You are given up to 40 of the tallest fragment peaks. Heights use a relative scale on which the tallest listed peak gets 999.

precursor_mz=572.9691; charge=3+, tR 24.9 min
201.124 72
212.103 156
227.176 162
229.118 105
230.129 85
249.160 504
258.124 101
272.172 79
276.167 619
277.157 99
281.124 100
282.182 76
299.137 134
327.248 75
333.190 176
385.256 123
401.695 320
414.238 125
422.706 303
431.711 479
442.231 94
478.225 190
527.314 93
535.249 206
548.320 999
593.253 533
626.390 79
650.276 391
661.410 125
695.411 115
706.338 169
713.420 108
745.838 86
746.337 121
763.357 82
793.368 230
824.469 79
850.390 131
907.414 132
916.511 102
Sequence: IK[+57.0215]DLVSPNSLDSDTR
Assignment confidence: 20%
Other contenders: [+57.0215]-IKDLVSPNSLDSDTR [15%]
The peaks do not settle the modification site.
Observed mass: 1715.885 Da
Assigned peaks (first sequence): 276.167 y2+; 478.225 y4+; 593.253 y5+; 706.338 y6+; 793.368 y7+; 907.414 y8+; 414.238 b3+; 527.314 b4+; 626.390 b5+; 713.420 b6+; 282.182 b2-NH3+; 695.411 b6-H2O+; 281.124 int(SPN-H2O); 299.137 int(SPN)

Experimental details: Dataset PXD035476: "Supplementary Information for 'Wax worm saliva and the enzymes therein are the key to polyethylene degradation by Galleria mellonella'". Organism(s): Galleria mellonella. Sample conditions: material: saliva; time: larva; medium: beeswax. Digestion: trypsin. Measurements were performed with Q Exactive HF as the instrument.